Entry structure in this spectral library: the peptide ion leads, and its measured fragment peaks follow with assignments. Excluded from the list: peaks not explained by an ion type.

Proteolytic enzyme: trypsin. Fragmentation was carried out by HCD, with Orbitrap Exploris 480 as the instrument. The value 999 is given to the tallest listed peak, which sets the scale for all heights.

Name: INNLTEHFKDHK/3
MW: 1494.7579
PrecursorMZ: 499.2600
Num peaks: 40
101.107 60 Imm-K
110.071 320 Imm-H
129.102 354 y1-H2O
130.087 125 y1-NH3
147.113 311 y1
200.139 416 a2
201.100 32 NN-CO internal
211.107 312 b2-NH3
228.134 640 b2
229.093 406 NN internal
231.095 40 TE internal
253.095 40 DH internal
266.160 319 y2-H2O
276.168 40 FK internal
284.171 999 y2
325.151 123 b3-NH3
342.176 310 b3
381.188 75 y3-H2O
399.198 144 y3
512.254 112 y8-H2O²⁺
521.262 117 y8²⁺
527.293 120 y4
528.258 73 HFKD internal
568.796 51 y9-H2O²⁺
577.806 121 y9²⁺
625.821 87 y10-H2O²⁺
626.316 110 y10-NH3²⁺
634.823 231 y10²⁺
656.351 67 y5-H2O
675.337 141 b11²⁺
682.840 213 y11-H2O²⁺
683.335 362 y11-NH3²⁺
691.844 574 y11²⁺
793.417 65 y6-H2O
811.420 292 y6
922.454 73 y7-H2O
940.460 155 y7
1023.511 87 y8-H2O
1041.506 321 y8
1154.600 56 y9
Conf.: high, 99%

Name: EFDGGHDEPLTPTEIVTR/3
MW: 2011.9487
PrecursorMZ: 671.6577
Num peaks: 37
102.055 43 a1
110.071 50 Imm-H
120.081 109 Imm-F
171.113 103 TP-CO internal
175.119 105 y1
183.149 74 PL-CO internal
185.164 110 IV-CO internal
199.107 79 TP internal
211.143 52 PL internal
213.159 97 IV internal
215.139 51 LT internal
230.077 191 DGG internal
249.123 174 a2
259.108 55 b2-H2O
294.181 60 PLT-H2O internal
312.191 41 PLT internal
374.134 37 b3-H2O
375.234 73 y3
408.234 483 y7²⁺
458.757 76 y8²⁺
488.318 134 y4
492.688 50 b9²⁺
590.749 63 b11-H2O²⁺
617.361 183 y5
718.409 253 y6
740.259 47 b7-H2O
758.275 52 b7
797.450 74 y7-H2O
798.434 41 y7-NH3
815.460 999 y7
869.297 287 b8-H2O
887.314 181 b8
916.510 159 y8
1079.441 112 b10-H2O
1097.450 134 b10
1180.495 101 b11-H2O
1198.501 96 b11
Conf.: high, 99%

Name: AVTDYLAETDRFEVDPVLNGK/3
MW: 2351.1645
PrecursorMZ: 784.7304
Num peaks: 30
120.081 349 Imm-F
129.102 105 y1-H2O
136.076 209 Imm-Y
143.118 999 a2
147.112 119 y1
171.113 547 b2
204.133 99 y2
217.081 107 TD internal
228.134 60 LN internal
254.150 39 b3-H2O
272.159 82 b3
301.151 40 y3-NH3
318.177 204 y3
369.178 51 b4-H2O
380.142 147 TDY internal
387.191 88 b4
431.263 140 y4
550.252 51 b5
627.382 490 y6
637.348 46 y11²⁺
742.411 96 y7
745.392 75 y13²⁺
809.909 86 y14²⁺
810.411 103 y14²⁺ M+1
841.481 52 y8
845.428 370 y15²⁺
901.968 194 y16²⁺
983.500 135 y17²⁺
1041.001 78 y18²⁺
1091.545 354 y19²⁺
Conf.: high, 99%